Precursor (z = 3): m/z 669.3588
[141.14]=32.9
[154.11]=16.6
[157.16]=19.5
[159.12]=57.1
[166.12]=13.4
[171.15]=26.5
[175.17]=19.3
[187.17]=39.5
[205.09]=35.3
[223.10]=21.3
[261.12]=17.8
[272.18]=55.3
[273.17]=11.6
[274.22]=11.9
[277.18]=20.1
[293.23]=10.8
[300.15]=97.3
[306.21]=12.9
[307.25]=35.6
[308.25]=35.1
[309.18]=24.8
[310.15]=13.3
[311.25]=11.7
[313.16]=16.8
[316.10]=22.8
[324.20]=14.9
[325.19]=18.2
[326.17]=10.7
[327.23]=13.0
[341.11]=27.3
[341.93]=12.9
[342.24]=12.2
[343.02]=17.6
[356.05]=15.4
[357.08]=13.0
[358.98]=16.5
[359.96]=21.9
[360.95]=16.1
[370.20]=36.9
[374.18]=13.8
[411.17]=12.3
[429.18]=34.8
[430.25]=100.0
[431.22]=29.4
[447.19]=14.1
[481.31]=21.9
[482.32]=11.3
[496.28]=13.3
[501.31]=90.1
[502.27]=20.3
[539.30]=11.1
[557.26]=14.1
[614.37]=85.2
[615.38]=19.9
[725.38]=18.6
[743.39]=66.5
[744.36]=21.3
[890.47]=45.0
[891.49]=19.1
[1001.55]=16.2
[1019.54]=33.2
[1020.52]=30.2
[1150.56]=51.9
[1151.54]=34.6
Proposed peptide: SVELLNSIMEFELAGVVR, firm
PTMs: none; Molecular formula: C89H148N22O28S; Calculated mass: 2005.0554 Da; Precursor mass error: -0.4 ppm; Backbone bonds with an ion: 10 of 17; Organism: Trichodesmium erythraeum; Observed mass: 2005.055 Da; Residues whose order the peaks leave open: S1-E3, L5-I8, F11-E12, G15-V16
What each peak is:
ion	m/z
y1-H2O	157.16
a2	159.12
y1	175.17
b2 or y3(2+)	187.17
y2	274.22
b3	316.10
b4-H2O	411.17
b4	429.18
y4	430.25
y4 iso1	431.22
y5	501.31
y5 iso1	502.27
y6	614.37
y6 iso1	615.38
b7-H2O or y7-H2O	725.38
y7 or b7	743.39
y8	890.47
y8 iso1	891.49
y9-H2O	1001.55
y9	1019.54
y10	1150.56
y10 iso1	1151.54

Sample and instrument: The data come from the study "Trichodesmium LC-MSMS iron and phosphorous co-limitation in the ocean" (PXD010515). Organism: Trichodesmium erythraeum IMS101. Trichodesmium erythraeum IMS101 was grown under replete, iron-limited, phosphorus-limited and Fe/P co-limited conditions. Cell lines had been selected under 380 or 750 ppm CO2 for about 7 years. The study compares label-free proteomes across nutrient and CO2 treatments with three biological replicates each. Sample conditions: strain: IMS101. Digested with trypsin. Acquisition was done on Orbitrap Fusion. Fragment masses are of low resolution, good to about 0.5 m/z.